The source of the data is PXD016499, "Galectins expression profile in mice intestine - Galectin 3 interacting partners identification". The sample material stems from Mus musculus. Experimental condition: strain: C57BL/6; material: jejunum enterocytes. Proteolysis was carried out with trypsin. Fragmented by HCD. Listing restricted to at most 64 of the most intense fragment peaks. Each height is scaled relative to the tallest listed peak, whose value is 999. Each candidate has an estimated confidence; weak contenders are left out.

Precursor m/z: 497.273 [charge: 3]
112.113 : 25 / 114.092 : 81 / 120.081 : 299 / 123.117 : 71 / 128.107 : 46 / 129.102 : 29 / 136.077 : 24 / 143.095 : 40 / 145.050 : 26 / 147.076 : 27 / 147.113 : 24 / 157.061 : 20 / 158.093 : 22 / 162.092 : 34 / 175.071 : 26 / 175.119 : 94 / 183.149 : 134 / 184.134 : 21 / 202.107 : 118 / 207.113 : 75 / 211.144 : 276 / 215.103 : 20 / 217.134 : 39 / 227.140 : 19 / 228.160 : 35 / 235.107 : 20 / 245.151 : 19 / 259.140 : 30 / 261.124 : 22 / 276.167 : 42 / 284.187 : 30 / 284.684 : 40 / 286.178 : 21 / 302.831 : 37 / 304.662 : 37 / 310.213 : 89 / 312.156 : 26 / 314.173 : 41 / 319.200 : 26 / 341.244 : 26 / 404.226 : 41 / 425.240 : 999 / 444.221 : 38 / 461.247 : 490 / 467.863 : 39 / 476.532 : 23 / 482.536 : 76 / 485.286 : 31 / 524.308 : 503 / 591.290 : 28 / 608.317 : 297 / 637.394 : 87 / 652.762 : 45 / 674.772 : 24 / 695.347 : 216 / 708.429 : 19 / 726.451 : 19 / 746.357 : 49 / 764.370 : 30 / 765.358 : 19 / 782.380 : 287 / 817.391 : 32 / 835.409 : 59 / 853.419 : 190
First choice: (+26)-LAVDVIASSFGQTR 90%
PTMs: an acetaldehyde adduct on the N-terminus
Monoisotopic mass: 1488.7936 Da
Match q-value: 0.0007
Protein: Arginase-2, mitochondrial (Arg2, O08691)
Location: 314-327
Stretches of unproven order: L1-A2
Ions assigned: 175.119 = y1 | 276.167 = y2 | 404.226 = y3 | 461.247 = y4 | 608.317 = y5 | 304.662 = y5^2+ | 695.347 = y6 | 782.380 = y7 | 853.419 = y8 | 211.144 = b2 | 310.213 = b3 | 425.240 = b4 | 524.308 = b5 | 637.394 = b6 | 708.429 = b7 | 158.093 = y1-17 | 259.140 = y2-17 | 444.221 = y4-17 | 591.290 = y5-17 | 764.370 = y7-18 | 765.358 = y7-17 | 835.409 = y8-18 | 112.113 = a1 | 183.149 = a2 | 147.076 = internal SS-28 | 157.061 = internal SS-18 | 175.071 = internal SS | 207.113 = internal SF-28 | 215.103 = internal VD | 235.107 = internal SF | 314.173 = internal VDV | 120.081 = imm. F